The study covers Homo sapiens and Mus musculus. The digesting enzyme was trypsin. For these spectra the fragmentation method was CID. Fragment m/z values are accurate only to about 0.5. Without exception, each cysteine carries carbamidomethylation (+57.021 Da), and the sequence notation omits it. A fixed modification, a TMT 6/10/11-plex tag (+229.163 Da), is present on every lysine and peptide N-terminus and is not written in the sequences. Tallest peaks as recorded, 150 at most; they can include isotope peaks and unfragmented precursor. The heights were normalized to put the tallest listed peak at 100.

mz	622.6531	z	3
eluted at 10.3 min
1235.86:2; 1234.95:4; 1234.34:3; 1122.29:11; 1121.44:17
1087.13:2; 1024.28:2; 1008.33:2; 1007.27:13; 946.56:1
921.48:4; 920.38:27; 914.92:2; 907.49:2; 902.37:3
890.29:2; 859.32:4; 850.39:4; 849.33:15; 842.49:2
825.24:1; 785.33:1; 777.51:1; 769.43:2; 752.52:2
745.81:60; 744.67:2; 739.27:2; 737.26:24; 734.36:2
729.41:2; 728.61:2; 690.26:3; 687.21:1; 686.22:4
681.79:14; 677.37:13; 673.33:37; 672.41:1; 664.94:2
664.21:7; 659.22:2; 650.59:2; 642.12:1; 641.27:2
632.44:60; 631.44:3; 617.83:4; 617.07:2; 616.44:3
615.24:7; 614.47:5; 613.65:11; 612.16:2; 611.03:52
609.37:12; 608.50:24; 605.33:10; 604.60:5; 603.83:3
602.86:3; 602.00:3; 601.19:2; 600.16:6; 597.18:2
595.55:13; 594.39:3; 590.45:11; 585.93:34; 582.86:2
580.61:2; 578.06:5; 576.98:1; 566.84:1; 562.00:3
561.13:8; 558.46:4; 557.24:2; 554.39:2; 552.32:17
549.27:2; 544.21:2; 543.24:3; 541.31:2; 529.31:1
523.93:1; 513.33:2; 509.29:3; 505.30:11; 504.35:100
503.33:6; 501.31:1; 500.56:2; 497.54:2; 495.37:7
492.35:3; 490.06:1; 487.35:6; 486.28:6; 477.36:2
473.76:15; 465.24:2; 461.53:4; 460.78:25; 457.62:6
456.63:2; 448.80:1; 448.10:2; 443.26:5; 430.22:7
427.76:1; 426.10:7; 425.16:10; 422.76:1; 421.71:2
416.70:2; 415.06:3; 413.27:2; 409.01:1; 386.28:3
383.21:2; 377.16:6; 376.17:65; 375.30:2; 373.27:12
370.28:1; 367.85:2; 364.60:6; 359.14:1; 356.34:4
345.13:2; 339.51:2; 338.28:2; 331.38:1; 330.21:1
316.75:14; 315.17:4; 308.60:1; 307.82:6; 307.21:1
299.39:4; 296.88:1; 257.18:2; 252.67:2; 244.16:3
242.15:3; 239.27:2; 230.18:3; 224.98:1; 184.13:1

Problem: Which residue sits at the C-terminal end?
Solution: K (lysine).

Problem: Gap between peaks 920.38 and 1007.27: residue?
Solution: Difference 86.89, in line with serine (S) (residue mass 87.03).

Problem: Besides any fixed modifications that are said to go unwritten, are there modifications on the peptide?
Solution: Yes. Modification(s): oxidation on M2.

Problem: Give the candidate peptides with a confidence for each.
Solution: {"DM(ox)GQGDASNLQQK": "high"}

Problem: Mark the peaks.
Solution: 316.75 [y3^2+]; 345.13 [b1]; 373.27 [y4^2+]; 376.17 [y1]; 377.16 [y1 isotope]; 425.16 [b6^2+]; 460.78 [b7^2+]; 473.76 [y6^2+]; 492.35 [b2]; 504.35 [y2]; 505.30 [y2 isotope]; 509.29 [y7^2+]; 552.32 [b9-18^2+]; 561.13 [b9^2+]; 595.55 [y9^2+]; 632.44 [y3]; 677.37 [b4]; 681.79 [b11^2+]; 734.36 [b5]; 745.81 [b12^2+]; 849.33 [b6]; 850.39 [b6 isotope]; 920.38 [b7]; 921.48 [b7 isotope]; 1007.27 [b8]; 1008.33 [b8 isotope]; 1121.44 [b9]; 1122.29 [b9 isotope]

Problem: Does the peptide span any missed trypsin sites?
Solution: No.